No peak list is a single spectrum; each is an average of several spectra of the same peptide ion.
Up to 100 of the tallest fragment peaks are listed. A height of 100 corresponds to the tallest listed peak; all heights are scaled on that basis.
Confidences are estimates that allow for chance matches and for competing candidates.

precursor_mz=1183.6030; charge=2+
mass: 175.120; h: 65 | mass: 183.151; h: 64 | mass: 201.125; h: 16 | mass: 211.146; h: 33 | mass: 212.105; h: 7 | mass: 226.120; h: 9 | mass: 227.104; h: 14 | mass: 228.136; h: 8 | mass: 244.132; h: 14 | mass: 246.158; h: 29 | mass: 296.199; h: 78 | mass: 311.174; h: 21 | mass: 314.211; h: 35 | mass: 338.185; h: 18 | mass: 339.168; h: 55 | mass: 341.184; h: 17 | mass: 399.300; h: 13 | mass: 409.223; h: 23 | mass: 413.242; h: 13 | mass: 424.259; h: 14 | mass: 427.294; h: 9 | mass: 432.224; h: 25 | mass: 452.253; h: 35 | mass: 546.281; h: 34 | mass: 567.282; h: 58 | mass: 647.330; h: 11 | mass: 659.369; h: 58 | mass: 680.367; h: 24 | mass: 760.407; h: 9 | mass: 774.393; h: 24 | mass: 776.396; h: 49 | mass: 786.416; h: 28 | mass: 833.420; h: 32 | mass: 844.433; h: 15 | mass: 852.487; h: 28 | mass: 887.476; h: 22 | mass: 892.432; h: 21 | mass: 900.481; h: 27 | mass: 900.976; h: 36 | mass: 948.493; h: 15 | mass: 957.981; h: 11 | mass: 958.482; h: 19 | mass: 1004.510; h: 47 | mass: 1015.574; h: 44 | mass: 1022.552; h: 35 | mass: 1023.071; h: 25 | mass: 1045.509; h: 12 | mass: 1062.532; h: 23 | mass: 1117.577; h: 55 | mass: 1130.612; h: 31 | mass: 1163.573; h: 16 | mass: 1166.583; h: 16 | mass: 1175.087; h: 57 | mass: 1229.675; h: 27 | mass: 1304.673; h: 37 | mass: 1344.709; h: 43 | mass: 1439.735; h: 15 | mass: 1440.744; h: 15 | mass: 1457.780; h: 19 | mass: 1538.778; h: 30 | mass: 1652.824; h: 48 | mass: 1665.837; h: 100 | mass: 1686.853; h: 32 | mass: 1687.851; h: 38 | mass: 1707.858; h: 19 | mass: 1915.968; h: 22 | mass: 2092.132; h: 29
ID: Q[Gln->pyro-Glu]NLLDIDNLDVDKLDIHAYR
Assignment confidence: almost certain
Mods: cyclisation to pyroglutamate on Q1
Theoretical neutral mass: 2365.1914 Da
Order taken from the database: Q1-L3
Matched peaks:
- 175.120: y1
- 659.369: y5
- 567.282: b5
- 1175.087: p-NH3^2
- 339.168: b3
- 1004.510: b9-H2O
- 1015.574: y8
- 1344.709: y11
- 1687.851: y14 isotope
- 900.976: y15^2 isotope
- 452.253: b4
- 546.281: y4
- 1686.853: y14
- 1130.612: y9
- 786.416: y13^2
- 1229.675: y10
- 900.481: y15^2
- 774.393: y6
- 680.367: b6
- 409.223: y3
- 887.476: y7
- 311.174: a3
- 958.482: y16^2 isotope
- 1457.780: y12
- 1707.858: b15
- 338.185: y2
- 1440.744: y12-NH3
- 424.259: a4
- 244.132: DK internal
- 957.981: y16^2
- 228.136: NL internal

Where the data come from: Sample species: Escherichia coli. Method used for fragmentation: HCD.